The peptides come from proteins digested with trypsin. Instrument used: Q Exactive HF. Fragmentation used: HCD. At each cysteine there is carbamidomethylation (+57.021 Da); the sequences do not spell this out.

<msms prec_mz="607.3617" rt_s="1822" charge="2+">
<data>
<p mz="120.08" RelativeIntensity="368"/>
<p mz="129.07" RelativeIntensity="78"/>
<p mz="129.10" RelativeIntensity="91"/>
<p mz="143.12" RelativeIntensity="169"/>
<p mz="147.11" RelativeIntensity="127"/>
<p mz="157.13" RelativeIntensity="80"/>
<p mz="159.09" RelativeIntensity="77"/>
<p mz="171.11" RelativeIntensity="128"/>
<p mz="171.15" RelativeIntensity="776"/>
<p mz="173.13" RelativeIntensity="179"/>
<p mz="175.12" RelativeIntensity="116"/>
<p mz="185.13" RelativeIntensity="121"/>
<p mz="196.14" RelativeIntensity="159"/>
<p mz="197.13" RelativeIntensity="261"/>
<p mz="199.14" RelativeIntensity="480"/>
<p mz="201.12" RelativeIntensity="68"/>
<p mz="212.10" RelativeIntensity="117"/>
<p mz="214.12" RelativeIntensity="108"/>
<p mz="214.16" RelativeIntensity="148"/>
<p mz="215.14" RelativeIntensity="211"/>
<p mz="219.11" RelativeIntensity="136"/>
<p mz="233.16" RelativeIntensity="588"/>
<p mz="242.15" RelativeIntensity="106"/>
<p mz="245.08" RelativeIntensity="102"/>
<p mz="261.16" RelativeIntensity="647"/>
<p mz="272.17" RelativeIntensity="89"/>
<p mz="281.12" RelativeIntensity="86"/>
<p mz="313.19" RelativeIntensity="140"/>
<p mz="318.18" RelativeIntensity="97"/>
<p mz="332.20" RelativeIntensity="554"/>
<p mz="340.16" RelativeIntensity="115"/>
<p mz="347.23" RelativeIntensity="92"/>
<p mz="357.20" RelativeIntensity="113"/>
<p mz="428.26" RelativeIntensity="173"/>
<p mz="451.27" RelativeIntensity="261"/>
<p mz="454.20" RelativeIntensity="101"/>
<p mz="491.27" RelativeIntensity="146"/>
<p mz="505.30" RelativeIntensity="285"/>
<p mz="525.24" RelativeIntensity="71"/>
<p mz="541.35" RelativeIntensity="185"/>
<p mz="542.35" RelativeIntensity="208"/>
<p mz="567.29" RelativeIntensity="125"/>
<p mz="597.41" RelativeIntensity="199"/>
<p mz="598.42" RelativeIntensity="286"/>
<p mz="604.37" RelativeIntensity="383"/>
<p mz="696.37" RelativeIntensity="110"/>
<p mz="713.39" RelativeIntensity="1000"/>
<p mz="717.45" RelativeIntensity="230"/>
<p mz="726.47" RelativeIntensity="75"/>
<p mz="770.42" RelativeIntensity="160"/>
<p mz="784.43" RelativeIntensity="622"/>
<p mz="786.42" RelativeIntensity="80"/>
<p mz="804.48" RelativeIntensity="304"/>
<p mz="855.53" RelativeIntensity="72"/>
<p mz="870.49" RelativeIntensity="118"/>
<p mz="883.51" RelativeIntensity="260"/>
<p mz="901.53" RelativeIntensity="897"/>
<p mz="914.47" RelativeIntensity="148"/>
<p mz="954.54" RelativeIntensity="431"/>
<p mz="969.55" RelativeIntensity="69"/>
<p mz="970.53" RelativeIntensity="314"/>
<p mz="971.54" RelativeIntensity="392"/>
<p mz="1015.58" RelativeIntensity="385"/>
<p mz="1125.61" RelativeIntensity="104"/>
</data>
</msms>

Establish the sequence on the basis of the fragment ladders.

The precursor has m/z 607.3617 and charge 2+, which gives a neutral mass of 1212.709 Da.

y ions read from the C-terminal end; the starting point is water plus a proton (19.018):
y1 147.11: +128.09 = K
y3 347.23: +200.12 = possibly L/I + S, or T + V
y5 505.30: +158.07 = possibly A + S, or G + T
y6 604.37: +99.07 = V
y7 717.45: +113.08 = L/I
y8 804.48: +87.03 = S
y9 901.53: +97.05 = P
y10 1015.58: +114.05 = N
Taking the last y ion from MH+ leaves 198.14 = perhaps V + V

b-ion ladder, read starting at the N-terminus, from a single proton (1.007):
b2 199.14: +198.13 = perhaps V + V
b3 313.19: +114.05 = N

That gives [198.13 Da]NPSLV[158.07 Da][200.12 Da]K; these steps do not settle the rest. L stands for leucine or isoleucine, which have the same mass.

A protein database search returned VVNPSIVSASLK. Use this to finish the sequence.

198.13 = VV (calculated 198.137)
158.07 = SA (calculated 158.069)
200.12 = SL (calculated 200.116)
Total: 1212.708 Da calculated, 1212.709 Da from the precursor.

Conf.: near certain, 99%
Labelled peaks: 129.10 is y(1)-H2O | 147.11 is y(1) | 171.15 is a(2) | 199.14 is b(2) | 313.19 is b(3) | 347.23 is y(3) | 451.27 is y(9)^2 | 505.30 is y(5) | 604.37 is y(6) | 717.45 is y(7) | 804.48 is y(8) | 901.53 is y(9) | 1015.58 is y(10)